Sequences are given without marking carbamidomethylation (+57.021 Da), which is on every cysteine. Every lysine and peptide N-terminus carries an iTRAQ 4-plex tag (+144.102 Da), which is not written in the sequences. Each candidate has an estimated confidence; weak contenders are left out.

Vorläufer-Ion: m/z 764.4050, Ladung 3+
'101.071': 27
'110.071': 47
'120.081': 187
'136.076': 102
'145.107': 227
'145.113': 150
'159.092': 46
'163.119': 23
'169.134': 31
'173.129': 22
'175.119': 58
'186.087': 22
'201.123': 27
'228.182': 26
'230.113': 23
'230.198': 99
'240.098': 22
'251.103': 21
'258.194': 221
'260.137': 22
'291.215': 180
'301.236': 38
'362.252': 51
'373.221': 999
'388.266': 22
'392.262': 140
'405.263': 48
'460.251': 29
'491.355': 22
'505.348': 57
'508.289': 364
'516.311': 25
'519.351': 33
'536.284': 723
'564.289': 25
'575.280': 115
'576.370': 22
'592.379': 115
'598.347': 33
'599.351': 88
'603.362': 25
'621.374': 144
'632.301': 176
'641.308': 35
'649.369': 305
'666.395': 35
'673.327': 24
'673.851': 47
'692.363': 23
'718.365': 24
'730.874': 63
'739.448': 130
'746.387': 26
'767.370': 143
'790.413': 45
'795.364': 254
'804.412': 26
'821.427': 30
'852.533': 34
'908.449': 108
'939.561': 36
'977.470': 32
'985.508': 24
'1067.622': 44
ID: DSLDGYISTQGASLFSLTK, almost certain
Modifications: only the fixed ones | Formula: C96[13C]6H163N23[15N]2O34 | Calculated monoisotopic mass: 2290.1936 Da | Mass error: -0.2 ppm | Intensity explained: 31% | Cleavages seen: 15 of 18 | Protein match: Plasminogen (Plg, P20918) | Position in protein: 20-38 | Species: Mus musculus | Measured neutral mass: 2290.193 Da | Peptide ends: one end was not made by the enzyme | Residues whose order the peaks leave open: S2-L3, S8-T9, G11-A12
Fragment matches:
'101.071': 27 [immonium Q]
'110.071': 47 [unassigned]
'120.081': 187 [immonium F]
'136.076': 102 [immonium Y]
'145.107': 227 [unassigned]
'145.113': 150 [unassigned]
'159.092': 46 [unassigned]
'163.119': 23 [unassigned]
'169.134': 31 [unassigned]
'173.129': 22 [unassigned]
'175.119': 58 [unassigned]
'186.087': 22 [unassigned]
'201.123': 27 [unassigned]
'228.182': 26 [unassigned]
'230.113': 23 [unassigned]
'230.198': 99 [unassigned]
'240.098': 22 [unassigned]
'251.103': 21 [unassigned]
'258.194': 221 [unassigned]
'260.137': 22 [b1+]
'291.215': 180 [y1+]
'301.236': 38 [unassigned]
'362.252': 51 [unassigned]
'373.221': 999 [unassigned]
'388.266': 22 [unassigned]
'392.262': 140 [y2+]
'405.263': 48 [unassigned]
'460.251': 29 [b3+]
'491.355': 22 [unassigned]
'505.348': 57 [y3+]
'508.289': 364 [unassigned]
'516.311': 25 [unassigned]
'519.351': 33 [unassigned]
'536.284': 723 [unassigned]
'564.289': 25 [unassigned]
'575.280': 115 [b4+]
'576.370': 22 [unassigned]
'592.379': 115 [y4+]
'598.347': 33 [y10++]
'599.351': 88 [unassigned]
'603.362': 25 [unassigned]
'621.374': 144 [unassigned]
'632.301': 176 [b5+]
'641.308': 35 [unassigned]
'649.369': 305 [unassigned]
'666.395': 35 [unassigned]
'673.327': 24 [unassigned]
'673.851': 47 [unassigned]
'692.363': 23 [unassigned]
'718.365': 24 [unassigned]
'730.874': 63 [unassigned]
'739.448': 130 [y5+]
'746.387': 26 [unassigned]
'767.370': 143 [a6+]
'790.413': 45 [unassigned]
'795.364': 254 [b6+]
'804.412': 26 [unassigned]
'821.427': 30 [unassigned]
'852.533': 34 [y6+]
'908.449': 108 [b7+]
'939.561': 36 [y7+]
'977.470': 32 [b8-H2O+]
'985.508': 24 [unassigned]
'1067.622': 44 [y9+]

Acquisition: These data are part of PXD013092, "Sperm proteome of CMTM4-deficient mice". The sample derives from Mus musculus. Sample details: material: sperm; itraq mix: Cmtm4 knockout and wild type. Enzyme used for proteolysis: trypsin. Which instrument? Q Exactive.